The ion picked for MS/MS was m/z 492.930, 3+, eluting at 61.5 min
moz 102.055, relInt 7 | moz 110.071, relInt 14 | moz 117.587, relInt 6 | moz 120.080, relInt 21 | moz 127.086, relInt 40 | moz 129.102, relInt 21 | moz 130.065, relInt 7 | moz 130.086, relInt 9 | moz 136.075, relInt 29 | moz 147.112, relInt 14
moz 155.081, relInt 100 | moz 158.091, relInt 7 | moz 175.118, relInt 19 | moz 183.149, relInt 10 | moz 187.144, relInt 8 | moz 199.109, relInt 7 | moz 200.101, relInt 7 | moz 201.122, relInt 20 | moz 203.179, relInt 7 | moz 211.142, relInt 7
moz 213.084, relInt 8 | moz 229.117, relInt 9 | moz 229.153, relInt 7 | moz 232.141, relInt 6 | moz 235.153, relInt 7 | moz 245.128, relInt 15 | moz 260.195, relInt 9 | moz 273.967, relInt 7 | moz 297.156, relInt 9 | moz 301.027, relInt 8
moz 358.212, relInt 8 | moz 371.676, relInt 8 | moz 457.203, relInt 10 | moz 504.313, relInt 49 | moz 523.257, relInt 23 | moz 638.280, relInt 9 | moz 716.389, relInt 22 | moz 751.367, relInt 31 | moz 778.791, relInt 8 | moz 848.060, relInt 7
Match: QILGNTVLDYQGR, probability 90%
PTMs: none; Cleavages seen: 5 of 12; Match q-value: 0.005; Protein match: Lysine--tRNA ligase (lysU, A0A0K2GCL3); Measured neutral mass: 1475.768 Da; Order not fixed by the main ion series: Q1-V7, Y10-Q11
Labelled peaks:
  136.08 Imm-Y
  158.09 y1-NH3
  175.12 y1
  232.14 y2
  523.26 y4
  638.28 y5
  751.37 y6

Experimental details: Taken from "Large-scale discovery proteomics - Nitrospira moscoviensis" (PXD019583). The biological source of the sample is Nitrospira moscoviensis. Protein cleavage by trypsin. The instrument used was Q Exactive.